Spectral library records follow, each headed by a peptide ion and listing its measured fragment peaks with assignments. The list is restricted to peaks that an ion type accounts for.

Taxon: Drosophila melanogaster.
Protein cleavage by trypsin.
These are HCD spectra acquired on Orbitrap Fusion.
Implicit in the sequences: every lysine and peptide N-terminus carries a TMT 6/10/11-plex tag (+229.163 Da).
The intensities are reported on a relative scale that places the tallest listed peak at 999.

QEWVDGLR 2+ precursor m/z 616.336
143.1181 50 int(GL-CO)
158.0926 105 y1-NH3
159.0919 38 Imm-W
171.1130 35 int(GL)
175.1192 401 y1
230.1703 382 intact tag
271.1765 39 y2-NH3
288.2031 30 y2
328.1979 64 y3-NH3
330.2339 85 a1
345.2245 999 y3
358.2289 181 b1
443.2252 52 y4-NH3
459.2765 68 a2
460.2518 42 y4
487.2717 332 b2
559.3207 30 y5
607.3310 29 prec-H2O++
607.8231 31 prec-NH3++
645.3566 76 a3
673.3512 274 b3
744.4263 35 a4
745.3998 131 y6
772.4196 119 b4
874.4429 97 y7
887.4470 459 b5
944.4686 203 b6
Confidence in the match: 99%